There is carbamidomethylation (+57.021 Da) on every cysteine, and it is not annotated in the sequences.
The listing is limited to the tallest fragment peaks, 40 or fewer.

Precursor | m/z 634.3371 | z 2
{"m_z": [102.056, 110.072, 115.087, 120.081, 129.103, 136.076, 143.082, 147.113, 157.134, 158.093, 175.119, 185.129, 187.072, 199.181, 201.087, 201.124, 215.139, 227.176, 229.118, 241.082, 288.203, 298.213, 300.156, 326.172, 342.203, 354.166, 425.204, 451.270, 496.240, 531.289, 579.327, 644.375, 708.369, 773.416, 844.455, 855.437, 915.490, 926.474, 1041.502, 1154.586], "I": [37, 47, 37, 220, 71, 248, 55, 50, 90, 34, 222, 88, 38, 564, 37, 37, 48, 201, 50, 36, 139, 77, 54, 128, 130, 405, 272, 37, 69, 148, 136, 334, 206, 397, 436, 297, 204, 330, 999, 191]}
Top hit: ILDAFEQYLR - confident, 99%
Monoisotopic mass: 1266.6608 Da
Error: -0.9 ppm
Protein's organism: Trypanosoma brucei
Observed mass: 1266.660 Da
Termini: one end was not made by the enzyme
Stretches of unproven order: none
Assignments: imm E at 102.056, imm F at 120.081, imm Y at 136.076, y(1)-17 at 158.093, y(1) at 175.119, internal DA at 187.072, a(2) at 199.181, internal LD-28 at 201.124, b(2) at 227.176, internal LD at 229.118, y(2) at 288.203, internal LDA at 300.156, b(3) at 342.203, y(3) at 451.270, y(4) at 579.327, y(5) at 708.369, y(6) at 855.437, y(7) at 926.474, y(8) at 1041.502, y(9) at 1154.586

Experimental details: organism=Trypanosoma brucei. Conditions of this sample: material: cells; time: bloodstream form. Protein cleavage by trypsin. Mass spectrometer: Q Exactive. Processing: isotope clusters collapsed and converted to charge 1; other peaks left as measured.